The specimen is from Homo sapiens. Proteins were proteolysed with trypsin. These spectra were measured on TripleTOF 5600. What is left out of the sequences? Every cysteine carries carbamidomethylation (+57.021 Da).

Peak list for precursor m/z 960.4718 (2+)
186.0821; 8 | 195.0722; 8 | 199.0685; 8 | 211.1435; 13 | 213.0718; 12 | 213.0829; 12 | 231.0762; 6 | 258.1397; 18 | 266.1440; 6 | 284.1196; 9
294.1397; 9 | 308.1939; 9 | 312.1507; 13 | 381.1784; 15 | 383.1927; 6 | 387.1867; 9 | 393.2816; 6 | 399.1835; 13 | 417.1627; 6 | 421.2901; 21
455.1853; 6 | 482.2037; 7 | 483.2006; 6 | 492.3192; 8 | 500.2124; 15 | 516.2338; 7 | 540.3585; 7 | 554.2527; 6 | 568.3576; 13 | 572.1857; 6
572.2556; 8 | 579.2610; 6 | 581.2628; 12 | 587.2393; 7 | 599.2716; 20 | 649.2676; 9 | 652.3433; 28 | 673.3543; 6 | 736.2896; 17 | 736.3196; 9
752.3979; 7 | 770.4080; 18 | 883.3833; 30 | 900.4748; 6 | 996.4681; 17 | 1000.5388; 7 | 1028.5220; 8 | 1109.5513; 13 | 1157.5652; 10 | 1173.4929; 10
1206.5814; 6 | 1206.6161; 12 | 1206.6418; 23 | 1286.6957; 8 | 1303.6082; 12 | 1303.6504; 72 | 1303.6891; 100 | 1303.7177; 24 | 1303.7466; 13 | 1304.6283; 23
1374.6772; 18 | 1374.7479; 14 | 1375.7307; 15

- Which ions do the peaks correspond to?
  y11 1303.6504
y7 883.3833
b6-H2O 599.2716
y2-H2O 258.1397
y12 1374.6772
y6 736.2896
y8 996.4681
y9 1109.5513
b3-H2O 312.1507
b4-H2O 399.1835
b2-H2O 213.0829
y3-H2O 387.1867
y5 649.2676
y4-H2O 516.2338
y10 1206.5814
PLLFSD internal 673.3543

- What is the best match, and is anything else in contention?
  ETVSEAPPLLFSDEEEK
How sure: 0.99

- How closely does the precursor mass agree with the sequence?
  Computed m/z 960.4597, giving +12.6 ppm error.

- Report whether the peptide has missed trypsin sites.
  Missed cleavages: none.

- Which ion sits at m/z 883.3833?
  m/z 883.3833 is due to y7, that is, the last 7 residues (FSDEEEK), charge 1+.

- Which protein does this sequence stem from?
  WASH complex subunit 2A (WASHC2A, Q641Q2), residues 717 to 733 (other genes whose proteins hold it: 1).